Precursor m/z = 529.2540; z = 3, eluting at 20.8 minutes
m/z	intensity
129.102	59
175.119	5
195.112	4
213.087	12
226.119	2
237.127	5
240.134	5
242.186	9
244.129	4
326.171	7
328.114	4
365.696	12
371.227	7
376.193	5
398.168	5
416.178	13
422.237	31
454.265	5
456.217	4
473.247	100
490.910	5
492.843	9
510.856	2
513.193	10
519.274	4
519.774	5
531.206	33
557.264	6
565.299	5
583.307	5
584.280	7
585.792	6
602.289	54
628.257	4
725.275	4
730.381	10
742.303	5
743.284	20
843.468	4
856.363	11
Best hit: N[Deamidated]GDKDPDLKEPSNR
Certainty: 99%
Molecular formula: C64H104N20O27; Calculated mass: 1584.7380 Da; Precursor mass error: +1.4 ppm
Identified fragments: [(175.119, "y1"), (213.087, "internal DP"), (237.127, "y4^2+"), (242.186, "internal LK"), (244.129, "internal DK"), (326.171, "internal PDL"), (328.114, "internal DPD"), (365.696, "y6^2+"), (371.227, "internal LKE"), (376.193, "y3"), (398.168, "b4-H2O"), (416.178, "b4"), (422.237, "y7^2+"), (454.265, "internal PDLK"), (456.217, "y4-NH3"), (473.247, "y4"), (490.910, "y13^3+"), (513.193, "b5-H2O"), (519.274, "y9-H2O^2+"), (531.206, "b5"), (583.307, "internal PDLKE"), (584.280, "y5-H2O"), (585.792, "y10^2+"), (602.289, "y5"), (628.257, "b6"), (725.275, "b7-H2O"), (730.381, "y6"), (743.284, "b7"), (843.468, "y7"), (856.363, "b8")]

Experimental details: In terms of species, the sample is from Homo sapiens. Enzyme used for proteolysis: trypsin. Fragmentation by HCD.